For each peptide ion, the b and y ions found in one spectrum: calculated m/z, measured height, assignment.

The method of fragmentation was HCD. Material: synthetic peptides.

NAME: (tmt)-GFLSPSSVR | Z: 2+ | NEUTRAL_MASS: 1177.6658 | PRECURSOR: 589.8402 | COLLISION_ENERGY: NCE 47
m/z           I(rel) (%)    annotation
=========================================
175.119       100           y1
273.156       1             y5 2+
274.187       12            y2
287.192       45            b1
361.219       11            y3
434.260       81            b2
448.251       4             y4
545.304       19            y5
547.344       58            b3
632.336       11            y6
634.376       64            b4
731.429       1             b5
745.420       6             y7
818.461       8             b6
892.489       3             y8
905.493       4             b7

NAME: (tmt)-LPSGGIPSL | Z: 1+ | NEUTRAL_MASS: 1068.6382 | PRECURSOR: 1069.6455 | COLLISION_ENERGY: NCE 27
m/z           I(rel) (%)    annotation
=========================================
316.187       12            y3
343.254       34            b1
440.307       2             b2
527.339       5             b3
584.361       4             b4
641.382       17            b5
727.398       40            y8
754.466       100           b6
851.519       1             b7
938.551       5             b8

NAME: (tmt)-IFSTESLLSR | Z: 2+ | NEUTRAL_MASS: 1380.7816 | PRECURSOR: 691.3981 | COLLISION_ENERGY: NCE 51
m/z           I(rel) (%)    annotation
=========================================
175.119       100           y1
262.151       21            y2
343.254       87            b1
375.235       7             y3
488.319       7             y4
490.323       39            b2
575.351       16            y5
577.355       33            b3
678.402       29            b4
807.445       32            b5
892.473       4             y8
894.477       12            b6

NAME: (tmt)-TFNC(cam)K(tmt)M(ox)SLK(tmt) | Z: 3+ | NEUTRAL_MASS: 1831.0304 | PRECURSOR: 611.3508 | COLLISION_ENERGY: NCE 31
m/z           I(rel) (%)    annotation
=========================================
331.218       75            b1
376.276       97            y1
478.286       31            b2
489.360       91            y2
540.846       11            y5 2+
555.312       100           b5 2+
576.392       65            y3
592.329       90            b3
620.862       20            y6 2+
628.830       34            b6 2+
672.346       42            b7 2+
677.883       36            y7 2+
723.427       35            y4
728.888       44            b8 2+
751.417       66            y8 2+

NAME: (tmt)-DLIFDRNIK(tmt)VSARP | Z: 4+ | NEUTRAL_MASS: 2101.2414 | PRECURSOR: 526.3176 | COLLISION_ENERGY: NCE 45
m/z           I(rel) (%)    annotation
=========================================
116.071       39            y1
272.172       5             y2
343.209       6             y3
345.197       85            b1
423.937       23            y9 3+
430.241       13            y4
443.787       17            y6 2+
458.281       100           b2
495.285       9             b6 2+
500.329       21            y7 2+
511.302       7             y11 3+
525.320       10            b9 3+
529.309       20            y5
548.996       13            y12 3+
552.306       9             b7 2+
557.351       29            y8 2+
558.343       12            b10 3+
571.365       66            b3
586.691       24            y13 3+
587.354       14            b11 3+
608.848       4             b8 2+
611.033       10            b12 3+
718.434       13            b4
766.449       6             y11 2+
833.461       23            b5

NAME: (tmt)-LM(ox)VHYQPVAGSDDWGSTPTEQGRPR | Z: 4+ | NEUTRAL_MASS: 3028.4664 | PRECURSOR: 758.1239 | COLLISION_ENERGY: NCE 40
m/z           I(rel) (%)    annotation
=========================================
175.119       79            y1
272.172       37            y2
307.180       9             y5 2+
343.254       32            b1
363.712       77            b4 2+
371.701       2             y6 2+
445.244       19            b5 2+
470.752       26            y8 2+
485.294       6             y4
490.290       58            b2
509.273       32            b6 2+
521.275       6             y9 2+
557.799       3             b7 2+
564.791       6             y10 2+
589.358       72            b3
593.302       12            y11 2+
607.334       7             b8 2+
613.353       14            y5
686.342       100           y12 2+
726.417       43            b4
742.395       7             y6
743.855       26            y13 2+
801.369       6             y14 2+
843.443       7             y7
844.885       3             y15 2+
873.396       12            y16 2+
889.480       12            b5
908.914       23            y17 2+
940.496       27            y8
958.448       8             y18 2+
1006.975      18            y19 2+
1017.539      8             b6
1041.544      4             y9
1128.576      4             y10
1152.536      3             y21 2+
1185.597      8             y11

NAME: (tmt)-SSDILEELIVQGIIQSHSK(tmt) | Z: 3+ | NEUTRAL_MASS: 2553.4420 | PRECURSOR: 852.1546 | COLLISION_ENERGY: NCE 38
m/z           I(rel) (%)    annotation
=========================================
300.687       11            y3 2+
317.202       5             b1
344.203       12            y4 2+
376.276       53            y1
408.232       4             y5 2+
463.308       81            y2
464.774       15            y6 2+
519.261       30            b3
521.316       4             y7 2+
549.827       11            y8 2+
600.367       43            y3
613.856       5             y9 2+
632.345       55            b4
663.391       6             y10 2+
687.399       59            y4
745.429       51            b5
815.457       39            y5
874.472       40            b6
928.541       38            y6
1003.515      100           b7
1041.625      9             y7
1098.647      34            y8
1116.599      66            b8
1226.705      11            y9
1229.683      21            b9
1325.774      11            y10
1328.751      12            b10

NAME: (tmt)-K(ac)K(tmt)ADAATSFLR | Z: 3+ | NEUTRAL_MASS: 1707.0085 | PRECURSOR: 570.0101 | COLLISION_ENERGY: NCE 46
m/z           I(rel) (%)    annotation
=========================================
175.119       92            y1
288.203       9             y2
379.270       11            b2 2+
400.276       26            b1
414.789       3             b3 2+
435.271       7             y3
472.302       100           b4 2+
507.821       34            b5 2+
522.303       9             y4
543.340       31            b6 2+
593.863       15            b7 2+
637.379       6             b8 2+
654.877       4             y10 2+
694.388       9             y6
765.425       52            y7
880.452       7             y8
951.489       10            y9

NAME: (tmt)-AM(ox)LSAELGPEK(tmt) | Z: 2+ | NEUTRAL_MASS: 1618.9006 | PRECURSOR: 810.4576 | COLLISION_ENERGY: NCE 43
m/z           I(rel) (%)    annotation
=========================================
301.207       100           b1
376.276       99            y1
448.243       28            b2
505.318       6             y2
561.327       6             b3
602.371       74            y3
648.359       8             b4
659.393       99            y4
719.396       5             b5
772.477       41            y5
848.439       11            b6
901.519       13            y6
961.523       3             b7
972.556       19            y7
1059.588      14            y8
1172.672      8             y9

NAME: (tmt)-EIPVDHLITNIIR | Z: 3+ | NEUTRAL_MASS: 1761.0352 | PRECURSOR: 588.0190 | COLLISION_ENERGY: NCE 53
m/z           I(rel) (%)    annotation
=========================================
175.119       20            y1
288.203       3             y2
359.213       100           b1
401.287       2             y3
460.756       4             b6 2+
472.297       64            b2
515.330       2             y4
569.350       7             b3
616.378       6             y5
668.418       5             b4
729.462       7             y6
783.445       21            b5
842.546       4             y7

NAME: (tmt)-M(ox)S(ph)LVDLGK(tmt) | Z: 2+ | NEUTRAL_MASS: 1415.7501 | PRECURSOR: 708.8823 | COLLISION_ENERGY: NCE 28
m/z           I(rel) (%)    annotation
=========================================
376.276       20            y1
377.206       24            b1
433.297       36            y2
544.204       11            b2
546.381       100           y3
661.408       58            y4
756.356       17            b4
760.477       34            y5
871.383       20            b5
873.561       43            y6
984.467       6             b6
1040.559      6             y7

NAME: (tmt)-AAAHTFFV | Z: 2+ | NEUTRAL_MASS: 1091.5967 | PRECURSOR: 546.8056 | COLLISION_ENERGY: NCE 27
m/z           I(rel) (%)    annotation
=========================================
265.155       21            y2
290.674       23            b4 2+
301.207       1             b1
341.198       100           b5 2+
372.244       2             b2
412.223       4             y3
414.732       96            b6 2+
443.282       12            b3
488.266       75            b7 2+
513.271       2             y4
580.340       21            b4
681.388       13            b5
828.457       5             b6

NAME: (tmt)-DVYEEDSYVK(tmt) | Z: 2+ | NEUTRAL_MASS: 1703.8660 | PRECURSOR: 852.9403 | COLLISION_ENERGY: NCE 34
m/z           I(rel) (%)    annotation
=========================================
345.197       97            b1
376.276       100           y1
444.266       60            b2
475.344       39            y2
607.329       33            b3
638.407       16            y3
725.440       75            y4
736.371       35            b4
840.466       23            y5
865.414       18            b5
969.509       19            y6
980.441       55            b6
1067.473      18            b7
1098.552      15            y7
1230.536      17            b8
1261.615      21            y8
1329.605      17            b9
1360.683      11            y9

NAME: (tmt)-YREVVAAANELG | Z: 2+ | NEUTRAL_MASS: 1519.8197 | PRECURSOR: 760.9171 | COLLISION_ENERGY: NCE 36
m/z           I(rel) (%)    annotation
=========================================
189.123       13            y2
393.234       2             b1
474.279       20            b6 2+
509.798       43            b7 2+
545.316       50            b8 2+
549.335       1             b2
602.338       100           b9 2+
666.859       94            b10 2+
678.377       3             b3
723.401       7             b11 2+
777.446       3             b4
876.514       7             b5
947.551       9             b6
1018.588      13            b7
1089.625      12            b8
1203.668      13            b9
1332.711      10            b10